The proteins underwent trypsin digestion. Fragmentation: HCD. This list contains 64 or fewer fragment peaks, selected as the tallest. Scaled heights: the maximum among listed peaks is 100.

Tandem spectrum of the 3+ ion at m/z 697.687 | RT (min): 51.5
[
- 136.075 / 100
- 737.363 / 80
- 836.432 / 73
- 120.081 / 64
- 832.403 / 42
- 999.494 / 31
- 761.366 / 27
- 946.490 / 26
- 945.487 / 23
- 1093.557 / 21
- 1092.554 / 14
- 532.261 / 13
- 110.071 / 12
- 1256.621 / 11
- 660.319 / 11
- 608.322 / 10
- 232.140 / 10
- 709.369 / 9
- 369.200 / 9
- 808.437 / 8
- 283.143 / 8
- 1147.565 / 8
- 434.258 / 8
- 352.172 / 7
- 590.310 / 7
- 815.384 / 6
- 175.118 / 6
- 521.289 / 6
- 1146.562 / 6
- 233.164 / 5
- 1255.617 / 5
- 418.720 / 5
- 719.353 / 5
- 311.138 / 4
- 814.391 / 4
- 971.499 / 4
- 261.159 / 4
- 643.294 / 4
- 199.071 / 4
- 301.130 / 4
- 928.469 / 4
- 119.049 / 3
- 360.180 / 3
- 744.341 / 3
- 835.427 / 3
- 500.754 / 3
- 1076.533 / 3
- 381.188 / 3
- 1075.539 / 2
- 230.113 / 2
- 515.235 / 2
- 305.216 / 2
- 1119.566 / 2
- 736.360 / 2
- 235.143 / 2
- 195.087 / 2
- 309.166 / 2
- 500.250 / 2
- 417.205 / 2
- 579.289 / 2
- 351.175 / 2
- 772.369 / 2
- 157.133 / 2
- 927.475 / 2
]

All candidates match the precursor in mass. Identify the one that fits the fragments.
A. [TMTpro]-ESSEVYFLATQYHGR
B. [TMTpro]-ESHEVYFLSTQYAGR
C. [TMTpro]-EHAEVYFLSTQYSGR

A, i.e. [TMTpro]-ESSEVYFLATQYHGR.

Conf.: almost certain
Ions assigned: 110.071: H immonium, 120.081: F immonium, 136.075: Y immonium, 175.118: y1+, 195.087: internal-HG, 230.113: internal-TQ, 232.140: y2+, 233.164: internal-FL-CO, 261.159: internal-FL, 283.143: internal-YF-CO, 301.130: internal-YH, 305.216: tag ion, 311.138: internal-YF, 352.172: y3-NH3+, 369.200: y3+, 381.188: y6++, 434.258: b1+, 515.235: y4-NH3+, 521.289: b2+, 532.261: y4+, 590.310: b3-H2O+, 608.322: b3+, 643.294: y5-NH3+, 660.319: y5+, 709.369: a4+, 719.353: b4-H2O+, 737.363: b4+, 744.341: y6-NH3+, 761.366: y6+, 808.437: a5+, 814.391: y7-H2O+, 815.384: y7-NH3+, 832.403: y7+, 836.432: b5+, 927.475: y8-H2O+, 928.469: y8-NH3+, 945.487: y8+, 946.490: y8+ iso1, 971.499: a6+, 999.494: b6+, 1075.539: y9-NH3+, 1076.533: y9-NH3+ iso1, 1092.554: y9+, 1146.562: b7+, 1147.565: b7+ iso1, 1255.617: y10+